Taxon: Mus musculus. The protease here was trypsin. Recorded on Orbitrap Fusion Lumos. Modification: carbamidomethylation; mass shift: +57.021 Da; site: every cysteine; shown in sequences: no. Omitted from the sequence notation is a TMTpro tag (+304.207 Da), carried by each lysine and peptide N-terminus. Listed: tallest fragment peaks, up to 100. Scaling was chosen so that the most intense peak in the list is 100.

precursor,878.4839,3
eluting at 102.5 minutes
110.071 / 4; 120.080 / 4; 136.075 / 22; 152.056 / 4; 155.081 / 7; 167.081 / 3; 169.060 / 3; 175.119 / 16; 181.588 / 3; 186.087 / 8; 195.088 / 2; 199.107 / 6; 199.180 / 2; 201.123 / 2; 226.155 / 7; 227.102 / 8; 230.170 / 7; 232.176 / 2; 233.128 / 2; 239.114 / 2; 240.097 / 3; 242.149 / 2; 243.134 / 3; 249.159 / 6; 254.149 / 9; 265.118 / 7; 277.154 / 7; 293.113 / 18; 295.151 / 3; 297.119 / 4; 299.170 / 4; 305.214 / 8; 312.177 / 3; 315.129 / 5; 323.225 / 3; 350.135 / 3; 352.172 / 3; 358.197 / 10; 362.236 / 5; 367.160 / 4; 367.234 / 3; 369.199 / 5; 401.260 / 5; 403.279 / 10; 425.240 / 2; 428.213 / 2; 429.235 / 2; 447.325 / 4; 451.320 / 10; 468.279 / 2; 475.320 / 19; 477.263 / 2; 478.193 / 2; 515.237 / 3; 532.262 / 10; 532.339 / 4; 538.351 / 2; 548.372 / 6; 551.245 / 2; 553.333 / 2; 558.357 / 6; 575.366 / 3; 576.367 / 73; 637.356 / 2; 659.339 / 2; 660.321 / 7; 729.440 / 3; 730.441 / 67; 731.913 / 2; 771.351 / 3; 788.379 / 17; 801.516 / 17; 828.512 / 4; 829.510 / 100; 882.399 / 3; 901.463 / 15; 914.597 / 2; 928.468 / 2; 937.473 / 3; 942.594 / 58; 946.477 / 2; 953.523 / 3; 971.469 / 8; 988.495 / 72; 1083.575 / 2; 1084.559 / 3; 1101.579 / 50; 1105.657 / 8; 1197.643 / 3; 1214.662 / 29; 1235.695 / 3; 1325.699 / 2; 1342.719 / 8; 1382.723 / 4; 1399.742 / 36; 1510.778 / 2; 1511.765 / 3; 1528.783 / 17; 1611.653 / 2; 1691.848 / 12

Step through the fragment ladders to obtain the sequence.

The precursor ion (m/z 878.4839, charge 3+) has a neutral mass of 2632.430 Da.

y ions in order from the C-terminus, measured from water plus a proton (19.018):
y1 175.119: +156.101 = R
y2 312.177: +137.058 = H
y3 369.199: +57.022 = G
y4 532.262: +163.063 = Y
y5 660.321: +128.059 = Q
y6 788.379: +128.058 = Q
y7 901.463: +113.084 = L/I
y8 988.495: +87.032 = S
y9 1101.579: +113.084 = L/I
y10 1214.662: +113.083 = L/I
y11 1342.719: +128.057 = Q
y12 1399.742: +57.023 = G
y13 1528.783: +129.041 = E
y14 1691.848: +163.065 = Y
Remaining mass between the last y ion and MH+: 941.59 = an unread stretch

b series read N-terminus first; origin at a proton (1.007):
b1 362.236: +361.229 = G with the terminal +304.21
b2 475.320: +113.084 = L/I
b3 576.367: +101.047 = T
b5 730.441: +154.074 = a gap that could be G + P
b6 829.510: +99.069 = V
b7 942.594: +113.084 = L/I
b8 1105.657: +163.063 = Y

What the steps support is GLT[gap 154.074]VLYEGQLLSLQQYGHR; they leave the rest open. L = Leu or Ile.

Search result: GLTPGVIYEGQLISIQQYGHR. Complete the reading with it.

PG weighs 154.074, for the gap of 154.074.
The whole peptide comes to 2632.430 Da, against 2632.430 measured.

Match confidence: 99%
Ion assignments: 175.119 y1, 312.177 y2, 369.199 y3, 532.262 y4, 660.321 y5, 788.379 y6, 901.463 y7, 988.495 y8, 1101.579 y9, 1214.662 y10, 1342.719 y11, 1399.742 y12, 1528.783 y13, 1691.848 y14, 362.236 b1, 475.320 b2, 576.367 b3, 730.441 b5, 829.510 b6, 942.594 b7, 1105.657 b8, 295.151 y2-NH3, 352.172 y3-NH3, 515.237 y4-NH3, 771.351 y6-NH3, 971.469 y8-NH3, 1083.575 y9-H2O, 1084.559 y9-NH3, 1197.643 y10-NH3, 1325.699 y11-NH3, 1382.723 y12-NH3, 1510.778 y13-H2O, 1511.765 y13-NH3, 558.357 b3-H2O, 447.325 a2, 548.372 a3, 801.516 a6, 914.597 a7, 155.081 PG internal, 186.087 GQ internal, 195.088 GH internal, 199.107 TP internal, 201.123 IS internal, 242.149 QL internal, 249.159 IY-CO internal, 254.149 PGV internal, 265.118 YE-CO internal, 277.154 IY internal, 293.113 YE internal, 297.119 EGQ-H2O internal, 299.170 GQL internal, 315.129 EGQ internal, 350.135 YEG internal, 367.234 PGVI internal, 428.213 EGQL internal, 478.193 YEGQ internal, 659.339 PGVIYE internal, 110.071 imm H, 136.075 imm Y, 305.214 whole tag